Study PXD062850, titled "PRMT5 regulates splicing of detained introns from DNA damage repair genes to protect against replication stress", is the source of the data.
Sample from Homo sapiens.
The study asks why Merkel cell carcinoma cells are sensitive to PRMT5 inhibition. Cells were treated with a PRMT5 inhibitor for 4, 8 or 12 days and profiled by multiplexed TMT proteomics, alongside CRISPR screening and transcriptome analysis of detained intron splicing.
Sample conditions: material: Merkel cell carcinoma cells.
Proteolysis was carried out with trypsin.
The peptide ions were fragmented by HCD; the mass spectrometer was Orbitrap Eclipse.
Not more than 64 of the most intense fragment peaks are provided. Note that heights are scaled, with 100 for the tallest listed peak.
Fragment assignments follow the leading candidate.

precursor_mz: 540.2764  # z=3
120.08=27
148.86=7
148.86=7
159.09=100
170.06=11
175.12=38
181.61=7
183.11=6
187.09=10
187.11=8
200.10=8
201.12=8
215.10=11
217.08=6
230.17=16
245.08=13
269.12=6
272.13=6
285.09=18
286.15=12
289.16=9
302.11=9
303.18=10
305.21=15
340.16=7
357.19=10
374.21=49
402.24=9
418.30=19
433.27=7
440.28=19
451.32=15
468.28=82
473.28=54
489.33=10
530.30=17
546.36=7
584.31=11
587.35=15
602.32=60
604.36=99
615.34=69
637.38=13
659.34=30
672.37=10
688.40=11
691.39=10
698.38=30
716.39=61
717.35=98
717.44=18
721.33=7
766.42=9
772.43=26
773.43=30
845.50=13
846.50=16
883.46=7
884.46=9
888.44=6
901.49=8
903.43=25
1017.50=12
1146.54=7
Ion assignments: 175.12 y1 +R; 303.18 y2 +Q; 374.21 y3 +A; 473.28 y4 +V; 602.32 y5 +E; 717.35 y6 +D; 903.43 y7 +W; 468.28 b1 +(tmtpro)-Y; 615.34 b2 +F; 716.39 b3 +T; 1017.50 b5 +WD; 1146.54 b6 +E; 286.15 y2-NH3; 357.19 y3-NH3; 584.31 y5-H2O; 698.38 b3-H2O; 884.46 b4-H2O; 440.28 a1; 587.35 a2; 688.40 a3; 200.10 int(AQ); 217.08 int(DE-CO); 245.08 int(DE); 302.11 int(WD); 120.08 immonium F; 159.09 immonium W; 305.21 intact tag
Potential peptides:
1. (tmtpro)-YFTWDEVAQR | 99%
Precursor mass error: -2.4 ppm
Cleavages seen: 9 of 9
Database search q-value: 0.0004
Organism: Homo sapiens
Order not fixed by the main ion series: none
Likely co-fragmented peptide: (tmtpro)-LADIQIEQLNR, 3+, precursor 539.65. Ions: 289.16 y2; 402.24 y3; 489.33 b2; 530.30 y4; 604.36 b3; 659.34 y5; 717.44 b4; 772.43 y6; 845.50 b5